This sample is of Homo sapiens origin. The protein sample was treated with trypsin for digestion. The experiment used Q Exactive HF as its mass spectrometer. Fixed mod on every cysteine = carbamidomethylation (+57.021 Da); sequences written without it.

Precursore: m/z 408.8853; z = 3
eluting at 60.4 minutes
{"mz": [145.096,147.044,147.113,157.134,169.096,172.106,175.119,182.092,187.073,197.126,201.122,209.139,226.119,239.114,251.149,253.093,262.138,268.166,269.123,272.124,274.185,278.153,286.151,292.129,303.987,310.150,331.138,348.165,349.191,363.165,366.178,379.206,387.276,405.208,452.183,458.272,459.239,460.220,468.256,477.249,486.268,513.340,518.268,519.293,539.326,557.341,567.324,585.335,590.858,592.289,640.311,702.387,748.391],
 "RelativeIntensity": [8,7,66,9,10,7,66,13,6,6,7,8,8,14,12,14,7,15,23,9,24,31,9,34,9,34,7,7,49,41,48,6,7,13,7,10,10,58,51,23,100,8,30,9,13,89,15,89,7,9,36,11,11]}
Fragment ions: 147.11: y1; 201.12: int LS; 269.12: b2-NH3; 278.15: y2; 286.15: b2; 292.13: int YQ; 349.19: y3; 363.17: int YQA; 458.27: a4; 459.24: y4-H2O; 460.22: y4-NH3; 468.26: b4-H2O; 477.25: y4; 486.27: b4; 557.34: a5; 567.32: b5-H2O; 585.34: b5; 640.31: y5
Possible peptides:
1. ERLSVYQAMK, probability 99%
PTMs: none
Formula: C53H89N15O16S
Explained intensity: 61%
Bonds covered: 7 of 9
From protein: Plectin (PLEC, Q15149)
Position in protein: 4082-4091
Species: Homo sapiens
Stretches of unproven order: E1-R2, L3-S4